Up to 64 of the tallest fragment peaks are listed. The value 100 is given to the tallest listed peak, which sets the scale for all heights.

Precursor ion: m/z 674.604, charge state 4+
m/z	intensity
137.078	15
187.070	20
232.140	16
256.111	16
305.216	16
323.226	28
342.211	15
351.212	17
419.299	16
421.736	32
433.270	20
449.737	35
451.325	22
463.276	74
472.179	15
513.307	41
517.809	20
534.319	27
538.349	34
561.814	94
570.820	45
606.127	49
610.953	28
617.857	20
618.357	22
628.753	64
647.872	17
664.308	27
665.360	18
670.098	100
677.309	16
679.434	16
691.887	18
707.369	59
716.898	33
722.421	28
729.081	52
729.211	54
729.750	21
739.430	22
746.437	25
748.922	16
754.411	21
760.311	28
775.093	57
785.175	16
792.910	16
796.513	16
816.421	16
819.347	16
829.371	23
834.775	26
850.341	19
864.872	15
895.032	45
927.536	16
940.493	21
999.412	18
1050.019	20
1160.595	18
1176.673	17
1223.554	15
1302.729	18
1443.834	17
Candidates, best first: {"[TMTpro]-QLHLEGASLELSDDDTESK[TMTpro]": "90%"}
Formula: C102[13C]14H189N25[15N]4O43
Share of listed intensity explained: 28%
Bonds covered: 8 of 18
From protein: Myosin-10 (MYH10, P35580)
Residues: 1945-1963
Species: Homo sapiens
Observed mass: 2694.387 Da
Fragment ions: intact tag (305.216), b3++ (342.211), b1 (433.270), y1 (451.325), b5++ (463.276), y2 (538.349), b8-H2O++ (561.814), b8++ (570.820), b9-H2O++ (618.357), parent-H2O++++ (670.098), b10++ (691.887), b11-H2O++ (739.430), b4 (796.513)

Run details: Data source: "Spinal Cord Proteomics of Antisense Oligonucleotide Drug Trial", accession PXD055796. Derived from Homo sapiens. Recorded for this sample: run type: fraction series; material: spinal cord tissue; extract: high-pH reversed-phase peptide fraction; fraction: 55. Proteins were cut into peptides with trypsin. Which instrument and fragmentation? Orbitrap Astral and HCD.